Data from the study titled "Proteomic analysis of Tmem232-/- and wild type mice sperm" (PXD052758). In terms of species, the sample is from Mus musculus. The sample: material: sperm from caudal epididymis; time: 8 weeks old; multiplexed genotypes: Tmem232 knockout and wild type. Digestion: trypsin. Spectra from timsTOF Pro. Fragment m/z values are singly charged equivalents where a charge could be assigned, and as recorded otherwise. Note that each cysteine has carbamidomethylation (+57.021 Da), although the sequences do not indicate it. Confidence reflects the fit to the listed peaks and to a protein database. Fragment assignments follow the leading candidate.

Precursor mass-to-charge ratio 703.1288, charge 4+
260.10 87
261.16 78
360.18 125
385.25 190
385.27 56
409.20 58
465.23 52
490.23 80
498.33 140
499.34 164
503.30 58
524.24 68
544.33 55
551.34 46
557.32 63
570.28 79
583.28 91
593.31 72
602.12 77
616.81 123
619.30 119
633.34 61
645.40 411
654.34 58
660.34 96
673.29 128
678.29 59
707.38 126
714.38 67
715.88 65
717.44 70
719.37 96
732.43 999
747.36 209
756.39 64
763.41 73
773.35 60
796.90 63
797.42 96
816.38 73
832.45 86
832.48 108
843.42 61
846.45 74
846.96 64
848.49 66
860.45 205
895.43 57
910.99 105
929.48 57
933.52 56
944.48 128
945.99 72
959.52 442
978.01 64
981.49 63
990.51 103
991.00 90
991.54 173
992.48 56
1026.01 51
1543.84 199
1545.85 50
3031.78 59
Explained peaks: 385.25 -> y3, 645.40 -> y5, 732.43 -> y6, 991.54 -> y8, 503.30 -> b4, 747.36 -> b6, 860.45 -> b7, 959.52 -> b8, 715.88 -> b12(2+), 1543.84 -> b13, 660.34 -> b16(3+), 843.42 -> b7-NH3, 707.38 -> b12-NH3(2+), 763.41 -> b13-H2O(2+), 981.49 -> b16-NH3(2+), 719.37 -> a6, 832.45 -> a7, 260.10 -> CV internal, 261.16 -> LF internal, 490.23 -> NLFD internal
Top hit: KNLFDELVLDKDLFQCVSFIIPR
How sure: 99%
Runners-up: none found
Modified residues: only the fixed ones | Formula: C130H205N31O36S | Calculated mass: 2808.4884 Da | Error: -0.8 ppm | Explained intensity: 52% | Protein match: Murinoglobulin-1 (Mug1, P28665) | Protein positions: 71-93 | Order not shown by the fragments: K1-F4, D5-E6, L9-D12, F14-Q15, F19-I20, I21-R23